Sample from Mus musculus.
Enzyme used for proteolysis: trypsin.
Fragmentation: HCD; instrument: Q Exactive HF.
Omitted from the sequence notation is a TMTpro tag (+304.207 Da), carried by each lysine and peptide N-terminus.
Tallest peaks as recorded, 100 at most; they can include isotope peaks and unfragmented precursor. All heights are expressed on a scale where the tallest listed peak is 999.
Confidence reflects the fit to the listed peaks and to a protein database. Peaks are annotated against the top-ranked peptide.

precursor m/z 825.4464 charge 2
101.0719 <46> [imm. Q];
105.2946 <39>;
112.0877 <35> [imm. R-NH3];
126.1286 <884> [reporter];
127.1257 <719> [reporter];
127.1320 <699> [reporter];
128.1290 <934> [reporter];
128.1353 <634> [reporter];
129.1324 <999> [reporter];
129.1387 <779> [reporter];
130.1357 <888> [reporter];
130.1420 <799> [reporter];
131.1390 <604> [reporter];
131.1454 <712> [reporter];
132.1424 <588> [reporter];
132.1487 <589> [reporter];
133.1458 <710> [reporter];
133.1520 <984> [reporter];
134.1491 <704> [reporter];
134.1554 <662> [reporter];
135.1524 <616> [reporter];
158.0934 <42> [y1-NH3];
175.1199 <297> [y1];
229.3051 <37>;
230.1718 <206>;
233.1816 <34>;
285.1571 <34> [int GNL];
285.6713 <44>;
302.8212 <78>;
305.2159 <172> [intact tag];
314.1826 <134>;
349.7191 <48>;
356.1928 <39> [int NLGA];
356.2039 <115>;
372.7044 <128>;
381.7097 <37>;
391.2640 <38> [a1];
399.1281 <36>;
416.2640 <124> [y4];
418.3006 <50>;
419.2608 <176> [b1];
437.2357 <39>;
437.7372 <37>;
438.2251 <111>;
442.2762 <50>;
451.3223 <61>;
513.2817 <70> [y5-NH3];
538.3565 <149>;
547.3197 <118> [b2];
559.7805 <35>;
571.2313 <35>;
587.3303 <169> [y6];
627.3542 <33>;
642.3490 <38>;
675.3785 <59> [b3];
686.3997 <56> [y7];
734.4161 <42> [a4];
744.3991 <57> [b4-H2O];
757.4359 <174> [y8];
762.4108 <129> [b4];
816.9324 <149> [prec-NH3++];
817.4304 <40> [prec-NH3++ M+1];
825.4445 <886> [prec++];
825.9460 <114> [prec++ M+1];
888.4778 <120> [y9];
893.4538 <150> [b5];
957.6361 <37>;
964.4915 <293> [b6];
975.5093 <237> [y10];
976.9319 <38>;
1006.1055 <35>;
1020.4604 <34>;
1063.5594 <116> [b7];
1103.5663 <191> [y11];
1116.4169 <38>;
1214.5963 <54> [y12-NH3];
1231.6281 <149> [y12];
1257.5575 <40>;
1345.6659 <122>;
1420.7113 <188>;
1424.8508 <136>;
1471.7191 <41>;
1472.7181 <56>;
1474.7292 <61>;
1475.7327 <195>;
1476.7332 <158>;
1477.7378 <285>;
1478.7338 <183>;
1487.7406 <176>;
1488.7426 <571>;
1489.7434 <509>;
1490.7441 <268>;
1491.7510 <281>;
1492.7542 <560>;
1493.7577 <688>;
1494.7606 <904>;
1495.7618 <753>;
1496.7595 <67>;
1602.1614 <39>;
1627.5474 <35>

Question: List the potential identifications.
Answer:
* NQQSMAVGNLGAR (confidence 99%)

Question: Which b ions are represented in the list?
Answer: b1, b2, b3, b4, b5, b6 and b7.

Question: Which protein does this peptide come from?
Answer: Tyrosine-protein phosphatase non-receptor type 9 (Ptpn9, O35239), residues 489 to 501.

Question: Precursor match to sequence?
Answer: By calculation the m/z is 825.4393, which means an error of +8.6 ppm.